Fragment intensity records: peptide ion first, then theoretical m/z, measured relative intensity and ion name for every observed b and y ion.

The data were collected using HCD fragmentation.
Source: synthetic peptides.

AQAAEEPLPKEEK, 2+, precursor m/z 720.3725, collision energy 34
147.113 -> I=4 y1
200.103 -> I=70 b2
271.140 -> I=45 b3
276.155 -> I=6 y2
342.177 -> I=7 b4
405.198 -> I=8 y3
420.745 -> I=2 y7++
471.220 -> I=3 b5
533.293 -> I=5 y4
585.306 -> I=1 y10++
600.262 -> I=3 b6
620.825 -> I=3 y11++
630.346 -> I=100 y5
743.430 -> I=6 y6
810.399 -> I=1 b8
840.483 -> I=59 y7
969.525 -> I=9 y8
1098.568 -> I=13 y9
1164.589 -> I=1 b11
1169.605 -> I=18 y10
1240.642 -> I=28 y11
1293.632 -> I=1 b12

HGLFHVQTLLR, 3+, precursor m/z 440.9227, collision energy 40
175.119 -> I=100 y1
195.088 -> I=40 b2
288.203 -> I=10 y2
296.653 -> I=20 b5++
308.172 -> I=46 b3
401.287 -> I=8 y3
410.217 -> I=5 b7++
433.764 -> I=6 y7++
455.240 -> I=76 b4
502.335 -> I=36 y4
592.299 -> I=25 b5
630.393 -> I=64 y5
729.462 -> I=37 y6
866.521 -> I=9 y7

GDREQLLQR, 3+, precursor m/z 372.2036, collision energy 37
152.092 -> I=1 y2++
165.082 -> I=1 b3++
173.056 -> I=7 b2
175.119 -> I=71 y1
208.634 -> I=2 y3++
229.603 -> I=1 b4++
293.633 -> I=1 b5++
303.178 -> I=99 y2
329.157 -> I=30 b3
416.262 -> I=100 y3
458.199 -> I=26 b4
471.778 -> I=3 y7++
529.346 -> I=21 y4
586.258 -> I=38 b5
657.404 -> I=1 y5
699.342 -> I=6 b6
786.447 -> I=1 y6

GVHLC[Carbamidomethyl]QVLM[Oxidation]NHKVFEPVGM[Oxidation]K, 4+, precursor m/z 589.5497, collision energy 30
147.113 -> I=33 y1
157.097 -> I=4 b2
274.149 -> I=56 y5++
294.156 -> I=37 b3
348.168 -> I=21 b6++
351.170 -> I=40 y3
397.703 -> I=11 b7++
407.240 -> I=9 b4
450.238 -> I=17 y4
521.267 -> I=19 y13+++
525.786 -> I=10 y9++
547.291 -> I=100 y5
560.622 -> I=7 b14+++
567.271 -> I=24 b5
594.316 -> I=25 y10++
603.636 -> I=16 b15+++
635.987 -> I=7 b16+++
650.320 -> I=15 y16+++
651.337 -> I=10 y11++
676.333 -> I=9 y6
688.014 -> I=9 y17+++
688.017 -> I=9 b18+++
695.329 -> I=46 b6
717.361 -> I=19 b12++
724.855 -> I=30 y12++
733.701 -> I=18 y18+++
781.397 -> I=47 y13++
794.398 -> I=34 b7
823.402 -> I=17 y7
904.950 -> I=15 b15++

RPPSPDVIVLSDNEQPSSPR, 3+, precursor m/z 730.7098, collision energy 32
175.119 -> I=5 y1
254.161 -> I=2 b2
272.148 -> I=6 y5++
272.172 -> I=19 y2
359.204 -> I=10 y3
375.201 -> I=13 b7++
431.743 -> I=26 b8++
438.246 -> I=3 b4
446.236 -> I=8 y4
457.720 -> I=1 y8++
481.277 -> I=22 b9++
537.819 -> I=7 b10++
543.289 -> I=100 y5
581.335 -> I=2 b11++
650.326 -> I=20 b6
664.826 -> I=1 y12++
671.347 -> I=26 y6
695.870 -> I=1 b13++
721.368 -> I=2 y13++
749.394 -> I=50 b7
760.391 -> I=10 b14++
800.390 -> I=14 y7
824.420 -> I=3 b15++
862.478 -> I=72 b8
914.433 -> I=17 y8
961.547 -> I=57 b9
1017.511 -> I=1 y19++
1029.460 -> I=19 y9
1074.631 -> I=18 b10
1116.492 -> I=42 y10
1161.663 -> I=5 b11
1229.576 -> I=17 y11
1276.690 -> I=7 b12
1328.644 -> I=6 y12
1390.733 -> I=2 b13
1519.775 -> I=3 b14
1647.834 -> I=3 b15

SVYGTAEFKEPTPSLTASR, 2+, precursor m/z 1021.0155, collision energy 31
175.119 -> I=34 y1
187.108 -> I=15 b2
262.151 -> I=6 y2
333.188 -> I=7 y3
350.171 -> I=7 b3
407.193 -> I=9 b4
434.236 -> I=11 y4
508.240 -> I=8 b5
579.277 -> I=9 b6
605.293 -> I=5 b11++
667.359 -> I=11 y12++
708.320 -> I=12 b7
731.405 -> I=41 y7
767.399 -> I=9 y14++
817.923 -> I=9 y15++
832.452 -> I=8 y8
846.434 -> I=24 y16++
855.388 -> I=7 b8
927.965 -> I=51 y17++
983.483 -> I=4 b9
1058.548 -> I=100 y10
1112.526 -> I=45 b10
1186.643 -> I=72 y11
1209.579 -> I=5 b11
1333.711 -> I=54 y12
1462.754 -> I=32 y13
1533.791 -> I=18 y14
1634.838 -> I=7 y15
1691.860 -> I=10 y16

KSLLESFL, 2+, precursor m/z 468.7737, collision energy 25
132.102 -> I=76 y1
216.134 -> I=2 b2
279.170 -> I=25 y2
286.176 -> I=1 b5++
329.218 -> I=5 b3
329.692 -> I=3 b6++
366.202 -> I=10 y3
403.226 -> I=2 b7++
442.302 -> I=14 b4
495.245 -> I=7 y4
571.345 -> I=23 b5
608.329 -> I=3 y5
658.377 -> I=47 b6
721.413 -> I=1 y6
805.445 -> I=100 b7

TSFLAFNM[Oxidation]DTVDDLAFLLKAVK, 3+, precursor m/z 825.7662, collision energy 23
147.113 -> I=5 y1
189.087 -> I=10 b2
246.181 -> I=2 y2
317.218 -> I=5 y3
336.155 -> I=33 b3
409.779 -> I=1 y7++
445.313 -> I=4 y4
449.239 -> I=21 b4
501.839 -> I=2 y9++
520.277 -> I=17 b5
558.397 -> I=3 y5
616.866 -> I=2 y11++
666.400 -> I=1 y12++
667.345 -> I=5 b6
671.481 -> I=2 y6
716.924 -> I=2 y13++
774.438 -> I=6 y14++
781.388 -> I=2 b7
818.550 -> I=5 y7
847.955 -> I=11 y15++
889.587 -> I=5 y8
904.977 -> I=41 y16++
928.423 -> I=1 b8
978.511 -> I=88 y17++
1002.671 -> I=2 y9
1014.030 -> I=100 y18++
1070.572 -> I=33 y19++
1144.106 -> I=13 y20++
1187.622 -> I=1 y21++
1232.725 -> I=4 y11
1243.566 -> I=2 b11
1331.793 -> I=1 y12
1432.841 -> I=1 y13
1547.868 -> I=1 y14

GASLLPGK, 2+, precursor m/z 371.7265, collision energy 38
129.066 -> I=14 b2
147.113 -> I=13 y1
204.134 -> I=30 y2
207.639 -> I=1 y4++
216.098 -> I=5 b3
301.187 -> I=100 y3
329.182 -> I=1 b4
414.271 -> I=16 y4
527.355 -> I=1 y5
614.387 -> I=2 y6

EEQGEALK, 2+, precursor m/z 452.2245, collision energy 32
147.113 -> I=84 y1
260.197 -> I=41 y2
331.234 -> I=58 y3
460.277 -> I=18 y4
517.298 -> I=100 y5
645.357 -> I=57 y6

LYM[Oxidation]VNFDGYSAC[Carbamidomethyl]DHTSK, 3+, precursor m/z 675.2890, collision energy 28
147.113 -> I=28 y1
234.145 -> I=14 y2
277.155 -> I=45 b2
335.193 -> I=13 y3
409.677 -> I=9 y7++
424.190 -> I=40 b3
453.193 -> I=20 y8++
472.251 -> I=48 y4
523.258 -> I=10 b4
563.235 -> I=14 y10++
587.278 -> I=42 y5
620.749 -> I=12 y11++
637.301 -> I=7 b5
694.283 -> I=25 y12++
747.309 -> I=32 y6
751.304 -> I=50 y13++
800.838 -> I=81 y14++
818.346 -> I=24 y7
874.356 -> I=100 y15++
905.378 -> I=55 y8
955.888 -> I=22 y16++
1125.463 -> I=21 y10
1240.490 -> I=18 y11
1387.558 -> I=8 y12

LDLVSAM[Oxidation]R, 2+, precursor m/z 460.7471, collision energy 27
175.119 -> I=2 y1
229.118 -> I=37 b2
240.615 -> I=1 y4++
290.150 -> I=1 y5++
322.154 -> I=2 y2
342.202 -> I=33 b3
346.692 -> I=4 y6++
393.191 -> I=8 y3
441.271 -> I=3 b4
480.223 -> I=100 y4
528.303 -> I=1 b5
579.292 -> I=54 y5
692.376 -> I=40 y6
807.403 -> I=27 y7